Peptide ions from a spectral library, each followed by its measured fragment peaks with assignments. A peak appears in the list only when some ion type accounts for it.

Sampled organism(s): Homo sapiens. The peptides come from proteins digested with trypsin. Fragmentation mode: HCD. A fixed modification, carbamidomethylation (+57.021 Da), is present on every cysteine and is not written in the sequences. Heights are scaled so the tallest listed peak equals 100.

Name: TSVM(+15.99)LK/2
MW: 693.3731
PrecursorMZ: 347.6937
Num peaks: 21
129.102 32 y1-H2O
130.086 19 y1-NH3
147.113 32 y1
159.113 20 int SV-CO
161.092 90 a2
171.076 6 b2-H2O
187.108 6 int SV
189.087 37 b2
233.131 8 int M(+15.99)L-CO
242.186 8 y2-H2O
247.111 25 int VM(+15.99)
260.197 47 y2
261.126 4 int M(+15.99)L
270.145 27 b3-H2O
334.143 22 int SVM(+15.99)
343.233 41 y3-CH4SO
407.231 60 y3
442.302 100 y4-CH4SO
506.300 83 y4
529.334 90 y5-CH4SO
593.333 78 y5
Probability correct: 0.99

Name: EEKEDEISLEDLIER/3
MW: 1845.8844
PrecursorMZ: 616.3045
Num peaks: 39
173.129 25 int IS-CO
175.119 19 y1
183.113 3 int IS-H2O
201.124 25 int IS
215.139 7 int EI-CO
227.066 3 int ED-H2O
229.118 8 int DL
241.082 4 b2-H2O
243.134 9 int EI
245.077 6 int ED
287.133 4 y2-NH3
304.162 21 y2
312.156 3 int EIS-H2O
330.166 3 int EIS
358.161 8 int DEI
369.177 5 b3-H2O
374.120 3 int EDE
400.221 3 y3-NH3
417.246 34 y3
445.193 6 int DEIS
471.707 9 b8-H2O(2+)
498.220 6 b4-H2O
502.215 5 int EKED
530.331 42 y4
613.246 13 b5-H2O
631.258 5 b5
645.357 82 y5
742.288 21 b6-H2O
756.389 13 y6-H2O
760.300 25 b6
774.399 100 y6
855.374 11 b7-H2O
873.386 7 b7
887.483 32 y7
942.405 18 b8-H2O
956.504 6 y8-H2O
960.417 11 b8
974.516 46 y8
1317.575 3 b11
Probability correct: 0.99